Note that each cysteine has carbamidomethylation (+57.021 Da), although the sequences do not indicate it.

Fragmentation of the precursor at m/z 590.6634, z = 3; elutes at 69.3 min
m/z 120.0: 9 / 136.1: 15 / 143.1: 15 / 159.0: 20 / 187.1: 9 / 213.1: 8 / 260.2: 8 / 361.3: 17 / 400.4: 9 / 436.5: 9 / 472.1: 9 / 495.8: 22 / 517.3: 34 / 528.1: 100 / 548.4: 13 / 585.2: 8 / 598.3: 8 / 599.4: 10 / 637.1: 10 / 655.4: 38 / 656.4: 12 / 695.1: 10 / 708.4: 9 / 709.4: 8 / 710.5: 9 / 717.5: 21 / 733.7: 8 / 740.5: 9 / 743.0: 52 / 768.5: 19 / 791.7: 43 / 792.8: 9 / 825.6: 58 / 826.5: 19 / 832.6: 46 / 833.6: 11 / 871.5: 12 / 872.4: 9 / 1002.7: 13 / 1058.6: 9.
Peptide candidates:
  RPNTEGLGLDSLGVTLK [99%]
Mass error: +0.0 ppm
Share of listed intensity explained: 41%
Bonds covered: 9 of 16
Protein: Pyruvate dehydrogenase complex subunit PDH-E3I (PDHE3I, S8GG49)
Organism: Toxoplasma gondii
What each peak is:
260.2 → y2
361.3 → y3
517.3 → y5
717.5 → y7
832.6 → y8
1002.7 → y10
598.3 → b5
655.4 → b6
768.5 → b7
825.6 → b8
740.5 → a7
656.4 → b6+i
826.5 → b8+i
833.6 → y8+i

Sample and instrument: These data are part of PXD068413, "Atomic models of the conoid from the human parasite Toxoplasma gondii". Species of origin: Toxoplasma gondii. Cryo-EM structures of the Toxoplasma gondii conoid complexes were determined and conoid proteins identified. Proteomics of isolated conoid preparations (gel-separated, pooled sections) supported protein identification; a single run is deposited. Protease used: trypsin. Acquired on Orbitrap Eclipse. Fragments were measured at unit resolution, so match them within 0.5 m/z.